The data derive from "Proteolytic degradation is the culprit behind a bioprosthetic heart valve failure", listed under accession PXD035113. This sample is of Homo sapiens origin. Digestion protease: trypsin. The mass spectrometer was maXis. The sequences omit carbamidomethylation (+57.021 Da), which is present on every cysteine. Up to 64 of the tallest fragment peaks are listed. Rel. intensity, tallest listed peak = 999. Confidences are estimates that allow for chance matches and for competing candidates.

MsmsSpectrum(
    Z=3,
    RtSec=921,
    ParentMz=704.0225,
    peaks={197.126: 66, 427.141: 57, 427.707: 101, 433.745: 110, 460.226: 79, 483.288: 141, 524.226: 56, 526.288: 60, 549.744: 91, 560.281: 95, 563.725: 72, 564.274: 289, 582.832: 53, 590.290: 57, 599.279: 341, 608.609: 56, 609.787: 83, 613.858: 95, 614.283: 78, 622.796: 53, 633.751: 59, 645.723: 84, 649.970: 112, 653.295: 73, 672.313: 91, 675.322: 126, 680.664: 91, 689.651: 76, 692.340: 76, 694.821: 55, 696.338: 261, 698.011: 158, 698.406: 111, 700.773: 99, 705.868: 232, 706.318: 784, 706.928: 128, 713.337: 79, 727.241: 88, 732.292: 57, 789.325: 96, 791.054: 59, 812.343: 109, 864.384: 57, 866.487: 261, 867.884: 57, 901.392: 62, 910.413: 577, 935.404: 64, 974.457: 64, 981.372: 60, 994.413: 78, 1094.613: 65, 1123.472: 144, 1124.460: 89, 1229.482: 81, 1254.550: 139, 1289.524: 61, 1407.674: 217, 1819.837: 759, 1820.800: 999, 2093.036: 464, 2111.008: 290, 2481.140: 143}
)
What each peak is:
866.487: y8
433.745: y8++
483.288: y9++ +V
582.832: y11++ +AQ
622.796: b10++
614.283: b10-NH3++
706.318: b12-NH3++
698.011: precursor-H2O+++
Candidates, best first: {"EYKDCHLAQVPSHTVVAR": "less likely, 35%", "anything else": "more likely than not, 65%"}
Precursor neutral mass: 2109.046 Da